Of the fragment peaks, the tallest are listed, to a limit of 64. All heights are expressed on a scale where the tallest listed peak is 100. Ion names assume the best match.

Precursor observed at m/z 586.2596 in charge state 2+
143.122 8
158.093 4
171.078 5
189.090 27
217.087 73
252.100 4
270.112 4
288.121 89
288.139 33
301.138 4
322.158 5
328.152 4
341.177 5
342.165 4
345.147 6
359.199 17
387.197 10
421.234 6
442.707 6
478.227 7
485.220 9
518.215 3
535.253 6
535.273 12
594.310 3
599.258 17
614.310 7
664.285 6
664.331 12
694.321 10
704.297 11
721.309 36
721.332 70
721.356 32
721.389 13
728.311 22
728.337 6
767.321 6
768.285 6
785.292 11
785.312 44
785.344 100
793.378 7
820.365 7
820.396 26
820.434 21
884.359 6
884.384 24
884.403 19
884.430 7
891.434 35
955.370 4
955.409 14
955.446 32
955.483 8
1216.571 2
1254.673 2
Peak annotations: 288.121 = b3 | 217.087 = b2 | 721.332 = y6-CH4SO | 785.312 = y6 | 891.434 = y8-CH4SO | 955.446 = y8 | 189.090 = a2 | 820.396 = y7-CH4SO | 884.384 = y7 | 728.311 = y5 | 359.199 = a4 | 599.258 = y4 | 535.273 = y4-CH4SO | 387.197 = b4 | 485.220 = y3 | 478.227 = y8++ | 767.321 = y6-H2O | 442.707 = y7++ | 768.285 = y6-NH3 | 322.158 = y2 | 270.112 = b3-H2O | 158.093 = y1-NH3
Peptide: SEAVGENYM(ox)R, near certain
Formula: C47H74N14O19S
Monoisotopic mass: 1170.4975 Da
Precursor error: +6.1 ppm
Matched intensity: 56%
Backbone bonds with an ion: 7 of 9
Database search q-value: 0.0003
Organism: Zea mays
Precursor neutral mass: 1170.505 Da
Residues whose order the peaks leave open: S1-E2, M9-R10

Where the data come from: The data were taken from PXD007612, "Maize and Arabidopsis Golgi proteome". Species in the dataset: Arabidopsis thaliana and Zea mays. Cleaved with trypsin. Spectra were acquired on TripleTOF 5600.